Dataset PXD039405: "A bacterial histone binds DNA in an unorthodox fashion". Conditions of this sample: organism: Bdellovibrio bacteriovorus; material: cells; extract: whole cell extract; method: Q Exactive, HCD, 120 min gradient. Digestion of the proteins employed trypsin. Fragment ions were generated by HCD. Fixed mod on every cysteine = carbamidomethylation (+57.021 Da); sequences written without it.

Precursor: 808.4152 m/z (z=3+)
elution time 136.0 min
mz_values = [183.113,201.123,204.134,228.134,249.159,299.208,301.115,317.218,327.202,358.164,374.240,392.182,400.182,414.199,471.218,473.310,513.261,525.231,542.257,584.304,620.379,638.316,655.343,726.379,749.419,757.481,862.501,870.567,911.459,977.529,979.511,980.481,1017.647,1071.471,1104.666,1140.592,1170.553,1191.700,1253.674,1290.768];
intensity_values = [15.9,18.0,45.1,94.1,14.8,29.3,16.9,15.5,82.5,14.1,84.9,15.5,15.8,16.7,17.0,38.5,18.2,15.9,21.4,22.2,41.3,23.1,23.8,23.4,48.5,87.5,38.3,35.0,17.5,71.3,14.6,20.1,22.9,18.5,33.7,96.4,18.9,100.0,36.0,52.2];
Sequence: IANDVAAAQGCVLYDIEFVGLGK (0.98)
Modifications: only the fixed ones; Theoretical neutral mass: 2422.2202 Da; Share of listed intensity explained: 65%; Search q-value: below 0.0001; Protein: Ribosome maturation factor RimP (rimP, Q6MMS8); Position in protein: 14-36; Taxon: Bdellovibrio bacteriovorus; Stretches of unproven order: I1-D4, Q9-G10, C11-V12, G22-K23
Explained peaks: y2 204.134, internal GLG 228.134, y3-18 299.208, internal AND 301.115, y3 317.218, internal VGLG 327.202, y4 374.240, internal LYD 392.182, internal ANDV 400.182, b4 414.199, y5 473.310, b5 513.261, b6 584.304, y6 620.379, b7-17 638.316, b7 655.343, b8 726.379, y7 749.419, y8 862.501, b10 911.459, y9 977.529, y10 1140.592, b12 1170.553, y11 1253.674